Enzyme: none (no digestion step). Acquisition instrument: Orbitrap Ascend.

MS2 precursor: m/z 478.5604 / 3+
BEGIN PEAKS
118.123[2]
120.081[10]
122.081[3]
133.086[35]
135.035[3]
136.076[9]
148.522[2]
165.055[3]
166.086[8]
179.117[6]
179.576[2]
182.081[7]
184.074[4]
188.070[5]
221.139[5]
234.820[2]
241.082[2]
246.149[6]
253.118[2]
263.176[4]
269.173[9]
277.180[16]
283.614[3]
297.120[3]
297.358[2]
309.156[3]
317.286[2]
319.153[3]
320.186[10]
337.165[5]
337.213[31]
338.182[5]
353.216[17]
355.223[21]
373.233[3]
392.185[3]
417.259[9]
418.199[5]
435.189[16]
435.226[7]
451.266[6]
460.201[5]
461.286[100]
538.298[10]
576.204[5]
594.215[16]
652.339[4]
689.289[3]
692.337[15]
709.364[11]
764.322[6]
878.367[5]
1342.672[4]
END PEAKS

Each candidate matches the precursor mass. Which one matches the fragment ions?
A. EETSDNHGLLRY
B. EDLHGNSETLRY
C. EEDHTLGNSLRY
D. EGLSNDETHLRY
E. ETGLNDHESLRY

EEDHTLGNSLRY (C). Matched b and y ion counts: 3 for A, 3 for B, 6 for C, 3 for D and 4 for E.

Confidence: very high, 99%
Marked peaks:
182.081: y1 +Y
338.182: y2 +R
451.266: y3 +L
538.298: y4 +S
652.339: y5 +N
709.364: y6 +G
692.337: y6-17
241.082: b2-18
594.215: b5-18
764.322: b7-18
878.367: b8-18
136.076: immonium Y